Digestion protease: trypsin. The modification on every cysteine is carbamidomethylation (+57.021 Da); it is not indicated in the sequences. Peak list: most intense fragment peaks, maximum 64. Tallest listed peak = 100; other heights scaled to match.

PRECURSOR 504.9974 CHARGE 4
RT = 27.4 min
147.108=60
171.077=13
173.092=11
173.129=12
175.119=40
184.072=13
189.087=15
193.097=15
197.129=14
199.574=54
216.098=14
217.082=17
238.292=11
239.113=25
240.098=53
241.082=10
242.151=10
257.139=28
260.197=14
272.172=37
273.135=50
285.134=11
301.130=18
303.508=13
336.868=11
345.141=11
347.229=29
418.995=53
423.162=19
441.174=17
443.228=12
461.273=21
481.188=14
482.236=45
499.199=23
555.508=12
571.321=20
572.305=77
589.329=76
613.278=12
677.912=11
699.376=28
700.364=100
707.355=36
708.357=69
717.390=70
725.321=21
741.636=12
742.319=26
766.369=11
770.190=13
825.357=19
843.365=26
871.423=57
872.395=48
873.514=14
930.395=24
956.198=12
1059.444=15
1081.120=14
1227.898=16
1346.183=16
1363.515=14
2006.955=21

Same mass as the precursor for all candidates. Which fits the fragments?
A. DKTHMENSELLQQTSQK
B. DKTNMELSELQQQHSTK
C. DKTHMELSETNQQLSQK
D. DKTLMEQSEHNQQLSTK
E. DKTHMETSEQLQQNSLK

DKTHMETSEQLQQNSLK, listed as E. b and y ion matches: 4 for A, 1 for B, 4 for C, 1 for D and 12 for E.

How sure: firm
Ion assignments: 700.36 (y6-NH3+) | 572.31 (y5-NH3+) | 589.33 (y5+) | 717.39 (y6+) | 482.24 (b4+) | 347.23 (y3+) | 699.38 (y6-H2O+) | 843.37 (b7+) | 742.32 (b6+) | 930.40 (b8+) | 499.20 (internal THME) | 461.27 (y4+) | 571.32 (y5-H2O+) | 825.36 (b7-H2O+) | 1059.44 (b9+) | 260.20 (y2+) | 443.23 (internal QNSL) | 613.28 (b5+) | 345.14 (internal SEQ) | 173.09 (b3++)